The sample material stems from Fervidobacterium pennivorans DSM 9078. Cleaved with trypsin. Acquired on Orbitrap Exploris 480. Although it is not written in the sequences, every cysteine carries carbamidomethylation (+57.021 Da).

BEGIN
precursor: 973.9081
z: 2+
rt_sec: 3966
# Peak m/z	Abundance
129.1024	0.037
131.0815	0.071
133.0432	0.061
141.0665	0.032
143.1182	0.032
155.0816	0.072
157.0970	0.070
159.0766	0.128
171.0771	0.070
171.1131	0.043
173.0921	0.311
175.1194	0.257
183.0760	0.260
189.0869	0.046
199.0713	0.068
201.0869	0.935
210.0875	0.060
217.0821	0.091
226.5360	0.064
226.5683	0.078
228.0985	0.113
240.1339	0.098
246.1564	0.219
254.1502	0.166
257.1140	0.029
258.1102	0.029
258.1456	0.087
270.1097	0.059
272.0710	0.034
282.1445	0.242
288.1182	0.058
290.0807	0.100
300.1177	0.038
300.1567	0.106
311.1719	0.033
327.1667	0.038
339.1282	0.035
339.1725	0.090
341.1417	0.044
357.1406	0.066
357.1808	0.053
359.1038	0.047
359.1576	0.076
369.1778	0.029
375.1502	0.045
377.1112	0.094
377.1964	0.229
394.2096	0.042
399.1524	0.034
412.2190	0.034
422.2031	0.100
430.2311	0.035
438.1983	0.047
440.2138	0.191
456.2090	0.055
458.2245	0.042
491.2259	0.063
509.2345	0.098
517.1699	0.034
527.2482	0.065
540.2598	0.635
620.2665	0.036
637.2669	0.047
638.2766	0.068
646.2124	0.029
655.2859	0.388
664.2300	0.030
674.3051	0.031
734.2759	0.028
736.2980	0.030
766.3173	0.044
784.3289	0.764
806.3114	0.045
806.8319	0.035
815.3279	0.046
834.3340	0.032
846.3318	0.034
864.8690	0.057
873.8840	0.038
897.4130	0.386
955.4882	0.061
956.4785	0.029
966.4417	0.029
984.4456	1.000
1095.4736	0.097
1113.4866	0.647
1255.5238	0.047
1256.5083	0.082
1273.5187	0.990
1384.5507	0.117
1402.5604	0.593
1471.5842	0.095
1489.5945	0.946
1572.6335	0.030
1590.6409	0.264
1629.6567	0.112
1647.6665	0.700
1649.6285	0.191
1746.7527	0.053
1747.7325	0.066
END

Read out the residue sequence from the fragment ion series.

The precursor at m/z 973.9081, charge 2+, has a neutral mass of 1945.802 Da.

The y ions, taken from the C-terminus, build up from water plus a proton (19.018):
y1 175.1194: +156.1016 = R
y2 246.1564: +71.0370 = A
y3 377.1964: +131.0400 = M
y4 540.2598: +163.0634 = Y
y5 655.2859: +115.0261 = D
y6 784.3289: +129.0430 = E
y7 897.4130: +113.0841 = L/I
y8 984.4456: +87.0326 = S
y9 1113.4866: +129.0410 = E
y10 1273.5187: +160.0321 = C(+57.02)
y11 1402.5604: +129.0417 = E
y12 1489.5945: +87.0341 = S
y13 1590.6409: +101.0464 = T
y14 1647.6665: +57.0256 = G
Mass difference, last y ion to MH+: 299.14 = a stretch of undetermined residues

In the b series, reading runs from the N-terminus and begins at a proton (1.007):
b2 201.0869: +200.0796 = possibly A + E (order not shown)
b3 300.1567: +99.0698 = V
b4 357.1808: +57.0241 = G
b5 458.2245: +101.0437 = T
b7 674.3051: +216.0806 = possibly D + T, or E + S (order not shown)
b8 834.3340: +160.0289 = C(+57.02)

Together the steps give [gap 200.0796]VGTSECESLEDYMAR, with each open stretch written as its mass. I and L are not distinguished.

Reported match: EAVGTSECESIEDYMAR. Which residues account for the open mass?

EA accounts for the 200.0796 gap (calc. 200.080).
The whole peptide comes to 1945.803 Da, against 1945.802 measured.

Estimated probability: 99%
Annotation: 129.1024 is internal VG-CO, 131.0815 is internal GT-CO, 133.0432 is Imm-C(cam), 141.0665 is internal GT-H2O, 143.1182 is internal AV-CO, 157.0970 is internal VG, 159.0766 is internal GT, 171.0771 is internal TS-H2O, 171.1131 is internal AV, 173.0921 is a2+, 175.1194 is y1+, 183.0760 is b2-H2O+, 189.0869 is internal TS, 199.0713 is internal SE-H2O, 201.0869 is b2+, 217.0821 is internal SE, 240.1339 is internal VGT-H2O, 246.1564 is y2+, 258.1456 is internal VGT, 272.0710 is internal EC-H2O, 282.1445 is b3-H2O+, 290.0807 is internal EC, 300.1567 is b3+, 357.1808 is b4+, 359.1038 is internal SEC-H2O, 375.1502 is internal GTSE, 377.1112 is internal SEC, 377.1964 is y3+, 430.2311 is a5+, 440.2138 is b5-H2O+, 458.2245 is b5+, 527.2482 is b6-H2O+, 540.2598 is y4+, 637.2669 is y10++, 655.2859 is y5+, 674.3051 is b7+, 736.2980 is y12-H2O++, 766.3173 is y6-H2O+, 784.3289 is y6+, 815.3279 is y14-H2O++, 834.3340 is b8+, 864.8690 is y15-H2O++, 897.4130 is y7+, 966.4417 is y8-H2O+, 984.4456 is y8+, 1095.4736 is y9-H2O+, 1113.4866 is y9+, 1273.5187 is y10+, 1384.5507 is y11-H2O+, 1402.5604 is y11+, 1471.5842 is y12-H2O+, 1489.5945 is y12+, 1572.6335 is y13-H2O+, 1590.6409 is y13+, 1629.6567 is y14-H2O+, 1647.6665 is y14+